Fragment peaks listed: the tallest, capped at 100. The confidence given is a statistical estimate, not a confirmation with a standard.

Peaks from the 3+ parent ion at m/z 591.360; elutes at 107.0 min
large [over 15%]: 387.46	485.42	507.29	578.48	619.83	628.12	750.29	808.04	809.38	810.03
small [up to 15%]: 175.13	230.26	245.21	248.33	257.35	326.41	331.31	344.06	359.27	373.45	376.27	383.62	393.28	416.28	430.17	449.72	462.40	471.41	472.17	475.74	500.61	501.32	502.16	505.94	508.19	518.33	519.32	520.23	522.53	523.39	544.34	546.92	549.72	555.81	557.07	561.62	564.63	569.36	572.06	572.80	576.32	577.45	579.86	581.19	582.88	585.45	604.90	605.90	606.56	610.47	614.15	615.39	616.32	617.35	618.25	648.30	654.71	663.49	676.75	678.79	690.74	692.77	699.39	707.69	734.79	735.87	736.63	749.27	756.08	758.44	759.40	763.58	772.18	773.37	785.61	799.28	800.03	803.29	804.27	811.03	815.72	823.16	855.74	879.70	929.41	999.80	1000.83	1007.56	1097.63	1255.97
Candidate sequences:
#1 (+229.16)-EGK(+229.16)PVWVPFVR [0.99]
PTMs: a TMT 6/10/11-plex tag on the N-terminus and a TMT 6/10/11-plex tag on K3
Share of listed intensity explained: 30%
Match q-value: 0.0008
Organism: Paratrimastix pyriformis
Order taken from the database: G2-K3, P4-V5, P8-F9
Interpreted peaks: 175.13 -> y_1 | 359.27 -> b_1 | 387.46 -> b_3++ | 485.42 -> b_5++ | 501.32 -> y_4-NH3 | 502.16 -> y_4-NH3 isotope | 518.33 -> y_4 | 578.48 -> b_6++ | 628.12 -> b_7++ | 707.69 -> y_10++ | 750.29 -> b_9++ | 999.80 -> y_8 | 1000.83 -> y_8 isotope

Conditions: Sampled organism(s): Paratrimastix pyriformis. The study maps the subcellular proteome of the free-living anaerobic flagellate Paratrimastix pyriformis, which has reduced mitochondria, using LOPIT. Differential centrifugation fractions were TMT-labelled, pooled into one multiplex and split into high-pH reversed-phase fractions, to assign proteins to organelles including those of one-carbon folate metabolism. Enzymatic digestion was performed using trypsin. Fragmentation by CID; spectra measured on Orbitrap Fusion. Fragment masses are of low resolution, good to about 0.5 m/z.